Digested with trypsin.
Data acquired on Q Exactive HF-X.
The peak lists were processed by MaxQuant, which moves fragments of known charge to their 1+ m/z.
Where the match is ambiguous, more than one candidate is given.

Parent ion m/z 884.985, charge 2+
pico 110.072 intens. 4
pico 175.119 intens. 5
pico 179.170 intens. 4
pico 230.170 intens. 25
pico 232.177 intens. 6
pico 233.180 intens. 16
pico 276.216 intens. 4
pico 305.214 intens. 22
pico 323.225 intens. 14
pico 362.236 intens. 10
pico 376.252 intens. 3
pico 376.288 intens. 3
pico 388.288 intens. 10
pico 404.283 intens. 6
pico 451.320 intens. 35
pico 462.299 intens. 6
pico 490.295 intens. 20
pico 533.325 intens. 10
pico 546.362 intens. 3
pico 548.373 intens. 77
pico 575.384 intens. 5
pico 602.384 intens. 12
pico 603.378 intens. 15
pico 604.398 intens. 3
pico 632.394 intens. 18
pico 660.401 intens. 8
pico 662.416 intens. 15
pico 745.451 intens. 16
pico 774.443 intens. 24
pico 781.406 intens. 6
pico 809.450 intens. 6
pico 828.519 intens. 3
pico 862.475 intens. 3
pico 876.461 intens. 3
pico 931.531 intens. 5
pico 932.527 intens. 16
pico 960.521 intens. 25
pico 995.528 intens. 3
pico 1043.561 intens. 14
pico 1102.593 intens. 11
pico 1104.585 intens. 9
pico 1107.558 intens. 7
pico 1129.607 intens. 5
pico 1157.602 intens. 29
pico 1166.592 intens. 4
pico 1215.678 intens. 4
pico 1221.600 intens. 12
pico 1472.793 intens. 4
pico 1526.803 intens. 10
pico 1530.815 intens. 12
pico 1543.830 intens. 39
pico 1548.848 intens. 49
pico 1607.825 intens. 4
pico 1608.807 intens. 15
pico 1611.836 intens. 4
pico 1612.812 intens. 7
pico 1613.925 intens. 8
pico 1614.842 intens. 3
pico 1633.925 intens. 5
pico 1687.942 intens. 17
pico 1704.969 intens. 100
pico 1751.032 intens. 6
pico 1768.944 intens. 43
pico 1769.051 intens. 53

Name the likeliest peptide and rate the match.
(+304.21)-GQLGNWM(+15.99)NPK(+304.21)
Probability correct: 99%
Alternative assignments: none in contention

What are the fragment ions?
451.32 = y1, 548.37 = y2, 662.42 = y3, 809.45 = y4, 995.53 = y5, 1166.59 = y7, 362.24 = b1, 490.30 = b2, 603.38 = b3, 660.40 = b4, 774.44 = b5, 960.52 = b6, 1107.56 = b7, 1221.60 = b8, 745.45 = y4-CH4SO, 931.53 = y5-CH4SO, 1102.59 = y7-CH4SO, 1215.68 = y8-CH4SO, 1043.56 = b7-CH4SO, 1157.60 = b8-CH4SO, 462.30 = a2, 575.38 = a3, 932.53 = a6, 305.21 = intact tag

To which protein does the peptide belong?
phosphoenolpyruvate carboxykinase (GTP) (PCK2, A0A9F2R4U8), residues 130 to 139.

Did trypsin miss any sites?
The peptide contains none.

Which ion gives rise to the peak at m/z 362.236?
Ion b1 is the peak at m/z 362.236: the first residue (G), charge 1+.

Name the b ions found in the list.
b1, b2, b3, b4, b5, b6, b7 and b8.